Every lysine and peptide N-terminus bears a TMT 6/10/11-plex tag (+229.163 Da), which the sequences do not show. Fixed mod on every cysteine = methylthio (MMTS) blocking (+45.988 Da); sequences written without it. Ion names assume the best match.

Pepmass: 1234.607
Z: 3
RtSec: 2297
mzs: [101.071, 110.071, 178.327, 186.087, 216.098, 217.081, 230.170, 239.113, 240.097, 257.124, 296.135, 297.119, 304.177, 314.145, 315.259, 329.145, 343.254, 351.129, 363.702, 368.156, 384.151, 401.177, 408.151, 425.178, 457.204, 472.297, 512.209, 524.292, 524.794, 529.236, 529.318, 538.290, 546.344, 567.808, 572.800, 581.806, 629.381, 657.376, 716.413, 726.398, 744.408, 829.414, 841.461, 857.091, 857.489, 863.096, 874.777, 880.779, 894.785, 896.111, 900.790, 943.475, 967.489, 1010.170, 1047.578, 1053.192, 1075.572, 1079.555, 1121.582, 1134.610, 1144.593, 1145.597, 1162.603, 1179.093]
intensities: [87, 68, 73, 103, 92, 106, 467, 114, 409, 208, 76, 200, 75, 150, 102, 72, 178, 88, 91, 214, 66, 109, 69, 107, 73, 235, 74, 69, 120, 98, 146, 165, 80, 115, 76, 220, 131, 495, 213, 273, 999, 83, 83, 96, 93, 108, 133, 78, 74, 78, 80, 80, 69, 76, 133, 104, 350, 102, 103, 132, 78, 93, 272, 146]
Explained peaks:
- b1, 343.25
- b2, 472.30
- b3, 529.32
- b4, 657.38
- b5, 744.41
- b6, 841.46
- b8, 1075.57
- b8(2+), 538.29
- b9, 1162.60
- b9(2+), 581.81
- b12(2+), 857.49
- y2-H2O, 216.10
- y2-NH3, 217.08
- y4-H2O, 401.18
- y5-H2O, 529.24
- b5-H2O, 726.40
- b9-H2O, 1144.59
- b9-H2O(2+), 572.80
- a1, 315.26
- a4, 629.38
- a5, 716.41
- a8, 1047.58
- a9, 1134.61
- internal-GQ, 186.09
- internal-QQ, 257.12
- internal-QQG, 314.15
- internal-QAE, 329.15
- internal-QAEQ, 457.20
- imm Q, 101.07
- imm H, 110.07
- tag ion, 230.17
- b9-H2O M+1, 1145.60
Candidates: {"LEGQSPPHSPPKGPEEDDETIQAEQQQGQS": "90%"}
PTMs: only the fixed ones | Molecular formula: C150[13C]8H247N41[15N]2O59 | Intensity explained: 64% | Bonds covered: 9 of 29 | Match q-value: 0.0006 | Source protein: Evolutionarily conserved signaling intermediate in Toll pathway, mitochondrial (Ecsit, Q9QZH6) | Organism: Mus musculus | Neutral mass: 3700.799 Da

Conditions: Sampled organism(s): Mus musculus. Conditions of this sample: strain: C57BL/6J; material: quadriceps muscle; extract: TiO2 phosphopeptide enrichment (acetyl-lysine flow-through); sex: male; mixed groups: young, aged, aged + Corylin, pooled reference. The protease used was trypsin. Recorded on Orbitrap Fusion Lumos.